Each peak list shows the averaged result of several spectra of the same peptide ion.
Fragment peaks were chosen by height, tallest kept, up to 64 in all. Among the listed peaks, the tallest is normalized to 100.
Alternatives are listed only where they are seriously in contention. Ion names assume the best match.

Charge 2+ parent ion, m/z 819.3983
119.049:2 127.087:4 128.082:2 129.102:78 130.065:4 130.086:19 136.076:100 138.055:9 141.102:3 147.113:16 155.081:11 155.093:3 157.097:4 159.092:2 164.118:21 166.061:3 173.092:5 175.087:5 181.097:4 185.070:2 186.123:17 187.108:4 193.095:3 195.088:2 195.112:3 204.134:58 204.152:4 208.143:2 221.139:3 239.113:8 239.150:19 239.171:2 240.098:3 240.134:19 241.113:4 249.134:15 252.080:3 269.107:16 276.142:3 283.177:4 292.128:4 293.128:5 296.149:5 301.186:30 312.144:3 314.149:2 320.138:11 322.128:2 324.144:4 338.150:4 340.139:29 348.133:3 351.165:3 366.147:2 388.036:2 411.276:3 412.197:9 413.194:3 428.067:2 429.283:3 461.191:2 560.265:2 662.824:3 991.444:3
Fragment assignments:
147.11  y1
204.13  y2
301.19  y3
429.28  y4
157.10  b2
130.09  y1-NH3
186.12  y2-H2O
187.11  y2-NH3
283.18  y3-H2O
411.28  y4-H2O
129.10  a2
127.09  internal-PG-CO
155.08  internal-PG
292.13  internal-YQ
296.15  internal-HW-CO
324.14  internal-HW
136.08  imm. Y
159.09  imm. W
Best match: VGYM(+15.99)HWYQQKPGK - 80%; or VGYMHW(+15.99)YQQKPGK - 5%; or another sequence or form - 15%
The site of the modification is ambiguous.

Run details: MS2 fragmentation method: HCD.